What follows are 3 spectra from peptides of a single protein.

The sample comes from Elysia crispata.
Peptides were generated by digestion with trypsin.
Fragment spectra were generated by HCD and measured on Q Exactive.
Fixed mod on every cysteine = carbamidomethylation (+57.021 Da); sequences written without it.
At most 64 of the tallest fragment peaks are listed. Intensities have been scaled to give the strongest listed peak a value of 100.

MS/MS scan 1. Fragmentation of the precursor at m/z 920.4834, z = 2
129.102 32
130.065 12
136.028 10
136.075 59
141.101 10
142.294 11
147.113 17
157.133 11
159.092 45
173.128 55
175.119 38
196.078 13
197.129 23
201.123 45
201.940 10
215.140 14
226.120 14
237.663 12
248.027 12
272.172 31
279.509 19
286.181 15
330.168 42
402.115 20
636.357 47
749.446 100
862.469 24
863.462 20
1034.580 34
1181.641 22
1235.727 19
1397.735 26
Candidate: TVELDTFLGDLPVQHR - confident, 99%
Interpreted peaks:
129.102 32 n/a
130.065 12 n/a
136.028 10 n/a
136.075 59 n/a
141.101 10 n/a
142.294 11 n/a
147.113 17 n/a
157.133 11 n/a
159.092 45 n/a
173.128 55 a2+
175.119 38 y1+
196.078 13 n/a
197.129 23 internal PV
201.123 45 b2+
201.940 10 n/a
215.140 14 n/a
226.120 14 n/a
237.663 12 n/a
248.027 12 n/a
272.172 31 n/a
279.509 19 n/a
286.181 15 n/a
330.168 42 b3+
402.115 20 n/a
636.357 47 y5+
749.446 100 y6+
862.469 24 n/a
863.462 20 n/a
1034.580 34 y9+
1181.641 22 y10+
1235.727 19 n/a
1397.735 26 y12+

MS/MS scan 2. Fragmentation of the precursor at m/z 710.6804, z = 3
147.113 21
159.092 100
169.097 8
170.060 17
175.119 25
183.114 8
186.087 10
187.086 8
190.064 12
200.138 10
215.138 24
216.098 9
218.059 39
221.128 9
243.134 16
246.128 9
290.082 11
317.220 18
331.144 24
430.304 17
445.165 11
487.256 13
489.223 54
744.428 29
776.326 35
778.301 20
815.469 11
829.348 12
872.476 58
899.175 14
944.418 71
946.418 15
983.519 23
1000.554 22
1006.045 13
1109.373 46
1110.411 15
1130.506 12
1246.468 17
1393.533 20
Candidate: KASAECEPAWQGAGQEIGLK - confident, 99%
Interpreted peaks:
147.113 21 y1+
159.092 100 immonium W
169.097 8 internal PA
170.060 17 n/a
175.119 25 n/a
183.114 8 b2-NH3+
186.087 10 internal QG
187.086 8 n/a
190.064 12 n/a
200.138 10 b2+
215.138 24 internal EI-CO
216.098 9 n/a
218.059 39 n/a
221.128 9 n/a
243.134 16 internal EI
246.128 9 n/a
290.082 11 internal EC
317.220 18 y3+
331.144 24 n/a
430.304 17 y4+
445.165 11 n/a
487.256 13 b5+
489.223 54 n/a
744.428 29 y7+
776.326 35 b7+
778.301 20 n/a
815.469 11 y8+
829.348 12 n/a
872.476 58 y9+
899.175 14 n/a
944.418 71 b9+
946.418 15 n/a
983.519 23 y10-NH3+
1000.554 22 y10+
1006.045 13 n/a
1109.373 46 n/a
1110.411 15 n/a
1130.506 12 b10+
1246.468 17 n/a
1393.533 20 n/a

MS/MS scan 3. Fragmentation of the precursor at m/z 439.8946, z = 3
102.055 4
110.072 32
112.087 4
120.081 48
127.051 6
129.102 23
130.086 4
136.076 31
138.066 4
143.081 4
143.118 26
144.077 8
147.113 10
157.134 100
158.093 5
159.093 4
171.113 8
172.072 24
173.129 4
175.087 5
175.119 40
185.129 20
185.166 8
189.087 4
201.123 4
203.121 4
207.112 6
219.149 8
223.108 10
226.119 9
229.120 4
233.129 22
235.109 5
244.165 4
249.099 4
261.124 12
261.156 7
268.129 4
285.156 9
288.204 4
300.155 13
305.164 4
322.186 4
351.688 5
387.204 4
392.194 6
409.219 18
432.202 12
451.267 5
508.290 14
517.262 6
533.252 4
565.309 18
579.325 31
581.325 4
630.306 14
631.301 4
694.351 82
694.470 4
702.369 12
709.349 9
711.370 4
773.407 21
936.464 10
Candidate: NGIPYAHNYLR - confident, 99%
Interpreted peaks:
102.055 4 n/a
110.072 32 immonium H
112.087 4 immonium R-NH3
120.081 48 n/a
127.051 6 n/a
129.102 23 n/a
130.086 4 n/a
136.076 31 immonium Y
138.066 4 n/a
143.081 4 n/a
143.118 26 n/a
144.077 8 a2+
147.113 10 n/a
157.134 100 n/a
158.093 5 y1-NH3+
159.093 4 n/a
171.113 8 n/a
172.072 24 b2+
173.129 4 n/a
175.087 5 n/a
175.119 40 y1+
185.129 20 n/a
185.166 8 n/a
189.087 4 n/a
201.123 4 n/a
203.121 4 n/a
207.112 6 n/a
219.149 8 n/a
223.108 10 n/a
226.119 9 n/a
229.120 4 n/a
233.129 22 n/a
235.109 5 n/a
244.165 4 n/a
249.099 4 n/a
261.124 12 n/a
261.156 7 n/a
268.129 4 b3-NH3+
285.156 9 b3+
288.204 4 y2+
300.155 13 n/a
305.164 4 n/a
322.186 4 n/a
351.688 5 y5++
387.204 4 y6++
392.194 6 n/a
409.219 18 n/a
432.202 12 n/a
451.267 5 y3+
508.290 14 n/a
517.262 6 y8++
533.252 4 n/a
565.309 18 y4+
579.325 31 n/a
581.325 4 n/a
630.306 14 n/a
631.301 4 n/a
694.351 82 n/a
694.470 4 n/a
702.369 12 y5+
709.349 9 n/a
711.370 4 n/a
773.407 21 y6+
936.464 10 y7+
Apparently also in the isolation window: AIDAVSFR [z=2] - b2+ 185.129, b3+ 300.155, y2+ 322.186, y3+ 409.219, y4+ 508.290, y5+ 579.325, y6+ 694.351

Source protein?
Actin-modulator (RRG08_012697, A0AAE1DWH0).

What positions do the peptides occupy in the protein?
KASAECEPAWQGAGQEIGLK (30-49), TVELDTFLGDLPVQHR (113-128), NGIPYAHNYLR (329-339).

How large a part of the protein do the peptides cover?
Residue count: 47 covered of 366 total (13%).